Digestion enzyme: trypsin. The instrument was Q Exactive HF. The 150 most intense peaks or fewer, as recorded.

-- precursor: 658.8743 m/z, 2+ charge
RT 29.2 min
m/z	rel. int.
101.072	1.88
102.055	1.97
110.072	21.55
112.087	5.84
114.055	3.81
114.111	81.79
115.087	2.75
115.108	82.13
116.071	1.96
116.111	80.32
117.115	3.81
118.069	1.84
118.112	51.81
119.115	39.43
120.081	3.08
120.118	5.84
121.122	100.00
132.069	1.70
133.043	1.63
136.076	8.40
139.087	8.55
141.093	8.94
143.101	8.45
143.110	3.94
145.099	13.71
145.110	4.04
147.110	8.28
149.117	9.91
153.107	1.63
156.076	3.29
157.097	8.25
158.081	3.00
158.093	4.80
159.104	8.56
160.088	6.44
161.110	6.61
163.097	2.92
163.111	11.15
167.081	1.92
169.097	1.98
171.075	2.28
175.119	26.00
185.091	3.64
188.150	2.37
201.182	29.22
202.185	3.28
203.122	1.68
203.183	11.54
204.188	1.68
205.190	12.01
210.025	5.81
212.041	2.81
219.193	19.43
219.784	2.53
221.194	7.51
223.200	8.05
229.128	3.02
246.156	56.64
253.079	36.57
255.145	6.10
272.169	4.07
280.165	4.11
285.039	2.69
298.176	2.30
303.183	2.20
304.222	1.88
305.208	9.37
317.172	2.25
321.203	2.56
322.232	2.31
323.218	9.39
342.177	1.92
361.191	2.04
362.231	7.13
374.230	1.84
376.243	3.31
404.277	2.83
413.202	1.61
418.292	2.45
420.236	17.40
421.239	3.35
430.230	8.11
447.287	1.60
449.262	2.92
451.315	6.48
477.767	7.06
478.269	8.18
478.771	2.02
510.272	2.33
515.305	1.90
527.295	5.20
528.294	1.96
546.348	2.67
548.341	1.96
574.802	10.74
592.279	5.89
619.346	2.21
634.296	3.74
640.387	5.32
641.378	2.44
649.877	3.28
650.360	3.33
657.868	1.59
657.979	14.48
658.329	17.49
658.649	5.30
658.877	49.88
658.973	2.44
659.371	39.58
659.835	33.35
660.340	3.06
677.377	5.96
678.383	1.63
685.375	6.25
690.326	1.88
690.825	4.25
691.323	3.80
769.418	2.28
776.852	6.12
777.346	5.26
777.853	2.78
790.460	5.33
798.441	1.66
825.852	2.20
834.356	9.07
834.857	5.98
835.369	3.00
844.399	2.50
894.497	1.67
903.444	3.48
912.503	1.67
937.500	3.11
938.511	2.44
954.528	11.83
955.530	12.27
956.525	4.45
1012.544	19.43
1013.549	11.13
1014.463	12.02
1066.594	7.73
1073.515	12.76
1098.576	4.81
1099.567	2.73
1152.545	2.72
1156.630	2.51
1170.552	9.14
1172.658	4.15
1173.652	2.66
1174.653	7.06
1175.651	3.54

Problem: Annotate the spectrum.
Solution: 175.119: y1 +R; 272.169: y2 +P; 527.295: y5 +PAS; 640.387: y6 +L; 769.418: y7 +E; 955.530: y9 +SV; 478.269: y9(2+); 362.231: b1 +(itraq8)-G; 449.262: b2 +S; 548.341: b3 +V; 677.377: b4 +E; 790.460: b5 +L; 158.093: y1-NH3; 255.145: y2-NH3; 342.177: y3-NH3; 510.272: y5-NH3; 937.500: y9-H2O; 649.877: parent-H2O(2+); 650.360: parent-NH3(2+); 658.877: parent(2+); 102.055: immonium E; 112.087: immonium R-NH3; 114.111: reporter; 115.108: reporter; 116.111: reporter; 117.115: reporter; 118.112: reporter; 119.115: reporter; 120.118: reporter; 121.122: reporter; 478.771: y9(2+)+i; 528.294: y5+i; 678.383: b4+i; 938.511: y9-H2O+i; 956.525: y9+i

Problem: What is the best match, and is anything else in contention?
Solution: (itraq8)-GSVELPASPR
Assignment confidence: 99%
Alternatives: none close

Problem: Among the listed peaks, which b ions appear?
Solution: b1, b2, b3, b4 and b5.

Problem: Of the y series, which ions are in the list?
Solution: y1, y2, y5, y6, y7 and y9.

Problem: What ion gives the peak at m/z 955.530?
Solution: What appears at m/z 955.530 is y9, namely the last 9 residues (SVELPASPR), charge 1+.